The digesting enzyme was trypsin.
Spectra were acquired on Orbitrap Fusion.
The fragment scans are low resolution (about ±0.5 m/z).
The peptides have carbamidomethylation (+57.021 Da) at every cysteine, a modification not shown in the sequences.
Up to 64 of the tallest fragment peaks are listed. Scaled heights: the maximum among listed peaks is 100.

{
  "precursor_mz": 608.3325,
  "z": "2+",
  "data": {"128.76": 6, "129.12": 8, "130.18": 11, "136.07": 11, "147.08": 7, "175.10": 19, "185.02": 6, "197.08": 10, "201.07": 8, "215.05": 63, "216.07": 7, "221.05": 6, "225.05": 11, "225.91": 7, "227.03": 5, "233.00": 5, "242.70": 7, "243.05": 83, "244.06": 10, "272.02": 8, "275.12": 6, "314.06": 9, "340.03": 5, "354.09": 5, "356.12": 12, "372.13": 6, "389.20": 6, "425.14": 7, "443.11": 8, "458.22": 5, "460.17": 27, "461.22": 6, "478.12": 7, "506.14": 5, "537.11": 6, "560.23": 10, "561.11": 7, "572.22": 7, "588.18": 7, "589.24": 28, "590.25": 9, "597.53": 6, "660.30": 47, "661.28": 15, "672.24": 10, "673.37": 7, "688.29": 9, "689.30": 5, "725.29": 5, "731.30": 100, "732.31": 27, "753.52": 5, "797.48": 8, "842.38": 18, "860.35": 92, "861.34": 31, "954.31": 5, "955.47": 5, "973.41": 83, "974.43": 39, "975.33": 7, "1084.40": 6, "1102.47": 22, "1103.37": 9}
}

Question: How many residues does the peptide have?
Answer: It contains 11 residues.

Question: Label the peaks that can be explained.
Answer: 175.10 = y1; 389.20 = y3; 460.17 = y4; 589.24 = y5; 660.30 = y6; 731.30 = y7; 860.35 = y8; 973.41 = y9; 1102.47 = y10; 243.05 = b2; 356.12 = b3; 372.13 = y3-NH3; 443.11 = y4-NH3; 572.22 = y5-NH3; 842.38 = y8-H2O; 955.47 = y9-H2O; 1084.40 = y10-H2O; 225.05 = b2-H2O; 215.05 = a2; 461.22 = y4 M+1; 590.25 = y5 M+1; 661.28 = y6 M+1; 732.31 = y7 M+1; 861.34 = y8 M+1; 974.43 = y9 M+1; 1103.37 = y10 M+1

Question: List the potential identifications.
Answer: IEIEAAEATIR
Certainty: near certain

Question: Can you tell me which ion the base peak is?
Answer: m/z 731.30 is identified as y7, representing the last 7 residues (AAEATIR), charge 1+.